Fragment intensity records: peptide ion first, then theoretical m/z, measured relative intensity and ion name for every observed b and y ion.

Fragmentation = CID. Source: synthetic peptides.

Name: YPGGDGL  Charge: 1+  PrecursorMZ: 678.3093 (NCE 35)
ion at 261.123, 10 "b2"
ion at 304.150, 2 "y3"
ion at 318.145, 11 "b3"
ion at 375.166, 11 "b4"
ion at 418.193, 8 "y5"
ion at 490.193, 85 "b5"
ion at 515.246, 100 "y6"
ion at 547.215, 21 "b6"

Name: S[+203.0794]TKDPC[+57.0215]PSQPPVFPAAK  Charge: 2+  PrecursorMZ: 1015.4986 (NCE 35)
ion at 386.240, 16 "y4"
ion at 533.308, 14 "y5"
ion at 569.816, 2 "y11 2+"
ion at 635.288, 10 "b4"
ion at 698.358, 17 "y13 2+"
ion at 729.429, 4 "y7"
ion at 755.872, 6 "y14 2+"
ion at 819.919, 21 "y15 2+"
ion at 826.482, 81 "y8"
ion at 870.443, 3 "y16 2+"
ion at 892.372, 3 "b6"
ion at 906.927, 2 "b15 2+"
ion at 942.446, 1 "b16 2+"
ion at 954.541, 4 "y9"
ion at 989.424, 3 "b7"
ion at 1138.625, 32 "y11"
ion at 1204.515, 10 "b9"
ion at 1298.656, 4 "y12"
ion at 1395.709, 100 "y13"
ion at 1398.621, 1 "b11"
ion at 1497.689, 5 "b12"
ion at 1510.736, 17 "y14"
ion at 1644.757, 11 "b13"

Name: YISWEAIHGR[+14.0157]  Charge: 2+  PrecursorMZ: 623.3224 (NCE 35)
ion at 189.135, 4 "y1"
ion at 246.156, 14 "y2"
ion at 277.155, 10 "b2"
ion at 284.172, 2 "y5 2+"
ion at 348.693, 4 "y6 2+"
ion at 364.187, 8 "b3"
ion at 383.215, 28 "y3"
ion at 441.733, 6 "y7 2+"
ion at 485.249, 100 "y8 2+"
ion at 496.299, 23 "y4"
ion at 500.748, 3 "b8 2+"
ion at 529.259, 2 "b9 2+"
ion at 541.791, 8 "y9 2+"
ion at 550.266, 3 "b4"
ion at 567.336, 43 "y5"
ion at 679.309, 5 "b5"
ion at 696.379, 34 "y6"
ion at 750.346, 7 "b6"
ion at 863.430, 6 "b7"
ion at 882.458, 17 "y7"
ion at 969.490, 72 "y8"
ion at 1000.489, 15 "b8"
ion at 1057.510, 7 "b9"